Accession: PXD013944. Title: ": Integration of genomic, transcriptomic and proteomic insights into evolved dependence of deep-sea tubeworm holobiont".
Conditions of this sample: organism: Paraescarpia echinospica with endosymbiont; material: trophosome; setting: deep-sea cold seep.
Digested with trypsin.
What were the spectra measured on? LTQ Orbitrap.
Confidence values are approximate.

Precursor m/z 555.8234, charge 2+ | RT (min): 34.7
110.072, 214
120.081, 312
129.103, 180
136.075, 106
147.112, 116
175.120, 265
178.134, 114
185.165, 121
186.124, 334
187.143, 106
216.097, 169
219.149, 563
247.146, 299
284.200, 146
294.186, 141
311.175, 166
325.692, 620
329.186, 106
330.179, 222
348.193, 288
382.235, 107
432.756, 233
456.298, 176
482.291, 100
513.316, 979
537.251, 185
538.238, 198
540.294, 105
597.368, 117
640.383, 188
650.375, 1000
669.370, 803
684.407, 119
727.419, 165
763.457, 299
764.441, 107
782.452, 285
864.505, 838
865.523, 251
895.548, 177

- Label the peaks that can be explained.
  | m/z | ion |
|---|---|
| 175.120 | y1 +R |
| 456.298 | y4 +PLA |
| 513.316 | y5 +G |
| 650.375 | y6 +H |
| 325.692 | y6^2 |
| 763.457 | y7 +L |
| 382.235 | y7^2 |
| 864.505 | y8 +T |
| 432.756 | y8^2 |
| 482.291 | y9^2 +V |
| 247.146 | b2 +FV |
| 348.193 | b3 +T |
| 330.179 | b3-H2O |
| 219.149 | a2 |
| 110.072 | immonium H |
| 120.081 | immonium F |

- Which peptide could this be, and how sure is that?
  - FVTLHGPLAR | 90%

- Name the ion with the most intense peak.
  The peak at m/z 650.375 is y6: the last 6 residues (HGPLAR), charge 1+.